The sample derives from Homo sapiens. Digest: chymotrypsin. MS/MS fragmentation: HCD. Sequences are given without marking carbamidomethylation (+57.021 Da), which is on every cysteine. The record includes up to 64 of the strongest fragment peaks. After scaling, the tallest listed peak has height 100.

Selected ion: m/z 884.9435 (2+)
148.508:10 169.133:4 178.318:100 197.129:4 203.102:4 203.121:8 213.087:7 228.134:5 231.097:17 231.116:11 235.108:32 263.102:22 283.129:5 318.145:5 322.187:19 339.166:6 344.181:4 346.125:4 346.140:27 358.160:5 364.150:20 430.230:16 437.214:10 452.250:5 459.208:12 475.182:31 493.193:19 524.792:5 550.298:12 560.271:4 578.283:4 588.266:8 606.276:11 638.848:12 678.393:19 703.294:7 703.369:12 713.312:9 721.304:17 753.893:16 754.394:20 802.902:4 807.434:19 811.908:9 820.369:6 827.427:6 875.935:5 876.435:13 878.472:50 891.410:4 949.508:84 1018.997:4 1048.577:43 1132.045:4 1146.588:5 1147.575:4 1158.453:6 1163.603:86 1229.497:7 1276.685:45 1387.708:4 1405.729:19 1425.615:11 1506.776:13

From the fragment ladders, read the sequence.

The uncharged mass of the precursor at m/z 884.9435 (2+) is 1767.872 Da.

y series, reading in from the C-terminus, initial value water plus a proton (19.018):
y2 322.187: +303.169 = possibly F + R
y3 437.214: +115.027 = D
y4 550.298: +113.084 = L/I
y5 678.393: +128.095 = K
y6 807.434: +129.041 = E
y7 878.472: +71.038 = A
y8 949.508: +71.036 = A
y9 1048.577: +99.069 = V
y10 1163.603: +115.026 = D
y11 1276.685: +113.082 = L/I
y12 1405.729: +129.044 = E
y13 1506.776: +101.047 = T
Gap from the last y ion to MH+: 262.10 = possibly D + F

b ladder from the N-terminus, baseline proton = 1.007:
b2 263.102: +262.095 = possibly D + F, or M + M
b3 364.150: +101.048 = T
b4 493.193: +129.043 = E
b5 606.276: +113.083 = L/I
b6 721.304: +115.028 = D
b7 820.369: +99.065 = V
b8 891.410: +71.041 = A

Result: [262.095]TELDVAAEKLD[303.169], incomplete where a mass is shown. I and L are not distinguished.

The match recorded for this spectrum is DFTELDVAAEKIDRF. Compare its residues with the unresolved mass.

- DF: calculated 262.095, observed 262.095
- RF: calculated 303.170, observed 303.169
Peptide mass: 1767.868 Da (calculated).

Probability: 99%
Fragment ions: 322.19 = y(2) | 437.21 = y(3) | 550.30 = y(4) | 678.39 = y(5) | 807.43 = y(6) | 878.47 = y(7) | 949.51 = y(8) | 1048.58 = y(9) | 524.79 = y(9)^2 | 1163.60 = y(10) | 1276.69 = y(11) | 638.85 = y(11)^2 | 1405.73 = y(12) | 703.37 = y(12)^2 | 1506.78 = y(13) | 753.89 = y(13)^2 | 827.43 = y(14)^2 | 263.10 = b(2) | 364.15 = b(3) | 493.19 = b(4) | 606.28 = b(5) | 721.30 = b(6) | 820.37 = b(7) | 891.41 = b(8) | 1146.59 = y(10)-NH3 | 1387.71 = y(12)-H2O | 346.14 = b(3)-H2O | 475.18 = b(4)-H2O | 588.27 = b(5)-H2O | 703.29 = b(6)-H2O | 235.11 = a(2) | 578.28 = a(5) | 875.94 = p-H2O^2 | 876.44 = p-NH3^2 | 203.10 = int. TE-CO | 213.09 = int. TE-H2O | 231.10 = int. TE | 344.18 = int. TEL | 358.16 = int. ELD | 459.21 = int. TELD | 754.39 = y(13)^2 isotope